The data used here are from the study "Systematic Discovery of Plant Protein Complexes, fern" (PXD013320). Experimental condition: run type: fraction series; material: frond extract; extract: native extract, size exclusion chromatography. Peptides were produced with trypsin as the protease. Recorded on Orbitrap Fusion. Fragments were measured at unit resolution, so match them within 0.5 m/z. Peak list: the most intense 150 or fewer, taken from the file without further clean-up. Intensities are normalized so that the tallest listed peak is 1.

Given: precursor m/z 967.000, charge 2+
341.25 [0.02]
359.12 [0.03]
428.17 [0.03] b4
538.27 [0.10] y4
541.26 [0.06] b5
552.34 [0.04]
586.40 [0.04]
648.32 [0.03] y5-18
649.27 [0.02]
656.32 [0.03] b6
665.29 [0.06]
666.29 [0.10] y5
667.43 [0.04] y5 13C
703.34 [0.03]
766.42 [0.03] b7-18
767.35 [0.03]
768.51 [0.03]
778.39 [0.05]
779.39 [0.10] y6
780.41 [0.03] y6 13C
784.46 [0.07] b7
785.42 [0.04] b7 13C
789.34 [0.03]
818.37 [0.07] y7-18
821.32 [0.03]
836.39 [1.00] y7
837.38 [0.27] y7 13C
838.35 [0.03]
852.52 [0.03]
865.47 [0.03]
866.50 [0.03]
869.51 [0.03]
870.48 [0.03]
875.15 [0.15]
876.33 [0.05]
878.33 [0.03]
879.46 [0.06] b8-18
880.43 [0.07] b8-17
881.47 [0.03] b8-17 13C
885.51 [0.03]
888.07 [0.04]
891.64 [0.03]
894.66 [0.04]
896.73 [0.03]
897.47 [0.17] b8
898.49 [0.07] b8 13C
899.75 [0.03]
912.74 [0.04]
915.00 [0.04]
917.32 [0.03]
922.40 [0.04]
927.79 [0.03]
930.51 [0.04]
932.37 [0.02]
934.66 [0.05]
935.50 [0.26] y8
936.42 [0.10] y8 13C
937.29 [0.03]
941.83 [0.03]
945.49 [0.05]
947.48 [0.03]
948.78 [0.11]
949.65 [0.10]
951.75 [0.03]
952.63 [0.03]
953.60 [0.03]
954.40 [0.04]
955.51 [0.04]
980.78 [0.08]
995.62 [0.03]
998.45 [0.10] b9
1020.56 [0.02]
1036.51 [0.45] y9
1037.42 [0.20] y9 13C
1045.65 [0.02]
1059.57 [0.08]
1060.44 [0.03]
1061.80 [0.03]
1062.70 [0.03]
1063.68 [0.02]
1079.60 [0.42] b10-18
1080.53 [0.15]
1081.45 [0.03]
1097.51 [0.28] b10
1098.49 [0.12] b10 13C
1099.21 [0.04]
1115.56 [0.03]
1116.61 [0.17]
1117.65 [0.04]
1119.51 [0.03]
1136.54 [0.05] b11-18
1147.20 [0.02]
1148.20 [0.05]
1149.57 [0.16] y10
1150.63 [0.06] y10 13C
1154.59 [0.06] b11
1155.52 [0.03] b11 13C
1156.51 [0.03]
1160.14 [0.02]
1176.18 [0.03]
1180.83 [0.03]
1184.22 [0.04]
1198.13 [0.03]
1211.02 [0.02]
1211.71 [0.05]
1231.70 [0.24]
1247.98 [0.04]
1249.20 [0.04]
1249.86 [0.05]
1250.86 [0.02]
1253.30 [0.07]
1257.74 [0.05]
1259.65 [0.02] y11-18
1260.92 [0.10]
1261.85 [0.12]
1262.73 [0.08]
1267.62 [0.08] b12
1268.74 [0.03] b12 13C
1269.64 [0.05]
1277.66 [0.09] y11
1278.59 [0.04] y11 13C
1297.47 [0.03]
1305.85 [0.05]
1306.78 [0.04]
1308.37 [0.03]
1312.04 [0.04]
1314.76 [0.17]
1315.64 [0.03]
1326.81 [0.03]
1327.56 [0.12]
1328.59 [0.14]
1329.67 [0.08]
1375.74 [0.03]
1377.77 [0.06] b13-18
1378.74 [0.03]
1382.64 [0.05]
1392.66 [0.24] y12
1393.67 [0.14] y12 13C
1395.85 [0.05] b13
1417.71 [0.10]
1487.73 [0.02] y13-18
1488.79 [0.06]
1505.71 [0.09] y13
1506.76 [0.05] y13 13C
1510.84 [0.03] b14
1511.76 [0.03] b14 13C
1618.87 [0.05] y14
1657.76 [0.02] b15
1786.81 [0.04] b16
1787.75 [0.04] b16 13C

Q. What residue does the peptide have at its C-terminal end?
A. Lysine [K].

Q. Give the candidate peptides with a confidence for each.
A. GQELLDQLTVGLQDFEK, probability 0.99

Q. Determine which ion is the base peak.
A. The ion at m/z 836.39 is y7, corresponding to the last 7 residues (GLQDFEK), charge 1+.

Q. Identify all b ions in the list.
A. b4, b5, b6, b7, b8, b9, b10, b11, b12, b13, b14, b15 and b16.